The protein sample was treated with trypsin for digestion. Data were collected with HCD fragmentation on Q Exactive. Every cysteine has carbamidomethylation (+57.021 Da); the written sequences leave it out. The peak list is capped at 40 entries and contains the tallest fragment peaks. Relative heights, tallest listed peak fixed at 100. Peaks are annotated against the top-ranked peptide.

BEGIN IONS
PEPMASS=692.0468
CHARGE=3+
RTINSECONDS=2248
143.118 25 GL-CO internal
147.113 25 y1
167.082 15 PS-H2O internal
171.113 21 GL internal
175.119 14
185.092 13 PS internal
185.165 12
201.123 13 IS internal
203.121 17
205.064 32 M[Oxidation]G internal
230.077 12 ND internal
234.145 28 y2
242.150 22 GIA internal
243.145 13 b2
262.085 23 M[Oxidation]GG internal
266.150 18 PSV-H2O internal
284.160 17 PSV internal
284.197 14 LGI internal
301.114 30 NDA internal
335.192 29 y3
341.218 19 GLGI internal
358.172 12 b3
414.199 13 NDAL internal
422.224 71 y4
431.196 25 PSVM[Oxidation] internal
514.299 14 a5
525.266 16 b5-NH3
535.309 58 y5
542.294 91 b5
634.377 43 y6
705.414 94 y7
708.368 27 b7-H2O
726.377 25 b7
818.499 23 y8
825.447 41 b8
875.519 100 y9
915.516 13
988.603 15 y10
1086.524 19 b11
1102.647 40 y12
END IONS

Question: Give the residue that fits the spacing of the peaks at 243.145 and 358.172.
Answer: Gap of 115.027 observed, consistent with residue mass 115.027 for aspartate (D).

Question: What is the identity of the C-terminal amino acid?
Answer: K (lysine).

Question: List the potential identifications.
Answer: KNDALPSVM[Oxidation]GGLGIAVISTSK
Chance of being right: 99%